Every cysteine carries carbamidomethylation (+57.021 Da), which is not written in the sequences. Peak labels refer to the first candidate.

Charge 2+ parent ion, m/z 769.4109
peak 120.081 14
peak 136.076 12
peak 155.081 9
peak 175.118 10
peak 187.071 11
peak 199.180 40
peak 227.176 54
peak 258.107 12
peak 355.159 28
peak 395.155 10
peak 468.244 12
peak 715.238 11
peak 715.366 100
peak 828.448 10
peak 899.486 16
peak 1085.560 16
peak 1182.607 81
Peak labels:
mz,ion
155.081,int. PG
175.118,y1+
187.071,int. GE
199.180,a2+
227.176,b2+
258.107,int. GEA
355.159,int. PGEA
468.244,int. PGEAL
715.366,y5+
828.448,y6+
899.486,y7+
1085.560,y9+
1182.607,y10+
Likeliest peptide: ILEPGEALPAWWR
Assignment confidence: 0.99
Modifications: none; Chemical formula: C74H108N18O18; Calculated monoisotopic mass: 1536.8089 Da; Error: -1.1 ppm; Share of listed intensity explained: 89%; Bond coverage: 7 of 12; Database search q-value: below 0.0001; Observed mass: 1536.807 Da

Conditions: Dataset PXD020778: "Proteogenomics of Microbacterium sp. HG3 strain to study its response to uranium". Organism: Microbacterium sp. Sample details: strain: HG3. Protein cleavage by trypsin. The measurements were made on Q Exactive HF.